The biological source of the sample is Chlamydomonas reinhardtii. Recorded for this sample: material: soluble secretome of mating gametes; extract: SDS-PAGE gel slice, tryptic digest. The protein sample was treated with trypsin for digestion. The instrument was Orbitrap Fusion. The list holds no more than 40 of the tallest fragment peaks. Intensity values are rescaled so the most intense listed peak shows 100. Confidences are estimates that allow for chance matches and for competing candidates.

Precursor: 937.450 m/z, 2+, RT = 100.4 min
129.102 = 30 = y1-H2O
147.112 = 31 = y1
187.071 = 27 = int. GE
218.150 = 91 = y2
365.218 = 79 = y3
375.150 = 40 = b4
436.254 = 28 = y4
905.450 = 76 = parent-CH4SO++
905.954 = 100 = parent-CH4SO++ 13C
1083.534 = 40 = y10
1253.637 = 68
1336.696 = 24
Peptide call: STGEVM[+15.9949]GIDKDFAAAFAK
Assignment confidence: fairly high, 90%
Not ruled out: none
Mods: oxidation on M6
Chemical formula: C82H128N20O28S
Calculated monoisotopic mass: 1872.8928 Da
Share of listed intensity explained: 85%
From protein: Carbamoyl phosphate synthase arginine-specific large chain, chloroplastic (CHLRE_08g358580v5, A0A2K3DGA4)
Location: 1005-1022
Residues whose order the peaks leave open: S1-E4, V5-I8, D9-A14